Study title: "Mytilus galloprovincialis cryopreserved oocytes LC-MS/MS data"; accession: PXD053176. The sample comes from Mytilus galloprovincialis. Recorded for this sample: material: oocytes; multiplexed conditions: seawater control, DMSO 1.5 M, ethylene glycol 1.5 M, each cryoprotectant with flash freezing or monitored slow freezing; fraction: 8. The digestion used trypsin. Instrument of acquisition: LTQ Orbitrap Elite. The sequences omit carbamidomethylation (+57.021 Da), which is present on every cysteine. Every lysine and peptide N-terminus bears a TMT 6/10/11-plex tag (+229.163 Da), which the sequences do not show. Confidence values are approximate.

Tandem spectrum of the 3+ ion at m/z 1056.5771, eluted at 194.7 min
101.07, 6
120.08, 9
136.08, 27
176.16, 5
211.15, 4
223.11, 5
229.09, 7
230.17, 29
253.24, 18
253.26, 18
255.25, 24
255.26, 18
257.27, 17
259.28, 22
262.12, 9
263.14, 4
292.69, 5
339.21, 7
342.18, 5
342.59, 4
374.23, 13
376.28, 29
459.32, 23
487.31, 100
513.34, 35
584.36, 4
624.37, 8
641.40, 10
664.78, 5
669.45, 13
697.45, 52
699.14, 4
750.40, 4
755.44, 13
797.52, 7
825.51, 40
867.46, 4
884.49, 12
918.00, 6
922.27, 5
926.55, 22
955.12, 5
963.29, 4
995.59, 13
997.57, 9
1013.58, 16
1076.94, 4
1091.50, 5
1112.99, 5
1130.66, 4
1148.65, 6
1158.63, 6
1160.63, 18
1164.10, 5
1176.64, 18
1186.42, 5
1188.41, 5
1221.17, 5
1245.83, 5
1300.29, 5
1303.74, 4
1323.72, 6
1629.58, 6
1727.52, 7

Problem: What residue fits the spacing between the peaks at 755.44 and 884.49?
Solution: Gap 129.05: glutamate (E), residue mass 129.04.

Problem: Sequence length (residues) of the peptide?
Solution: It contains 23 residues.

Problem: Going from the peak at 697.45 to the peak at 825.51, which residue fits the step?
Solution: A gap of 128.06 fits glutamine (Q), residue mass 128.06.

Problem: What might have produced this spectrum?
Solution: SGLPLQTSYFNNLLMVYLENQHK, confident

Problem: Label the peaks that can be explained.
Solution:
| m/z | ion |
|---|---|
| 487.31 | b3 |
| 697.45 | b5 |
| 825.51 | b6 |
| 513.34 | y2 |
| 230.17 | whole tag |
| 376.28 | y1 |
| 136.08 | immonium Y |
| 459.32 | a3 |
| 926.55 | b7 |
| 1160.63 | y7 |
| 1176.64 | b9 |
| 1013.58 | b8 |
| 995.59 | b8-18 |
| 669.45 | a5 |
| 374.23 | b2 |
| 755.44 | y4 |
| 884.49 | y5 |
| 641.40 | y3 |
| 120.08 | immonium F |
| 262.12 | int. FN |
| 997.57 | y6 |
| 624.37 | y3-17 |
| 339.21 | int. PLQ |
| 229.09 | int. NN |
| 797.52 | a6 |
| 101.07 | immonium Q |
| 1323.72 | b10 |
| 1158.63 | b9-18 |
| 1148.65 | a9 |
| 342.18 | int. NNL |
| 867.46 | y5-17 |
| 211.15 | int. LP |
| 263.14 | int. VY |
| 584.36 | b4 |

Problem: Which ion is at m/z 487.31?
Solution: That peak, m/z 487.31, is b3: the first 3 residues (SGL), charge 1+.

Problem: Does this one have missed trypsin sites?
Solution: Zero missed sites.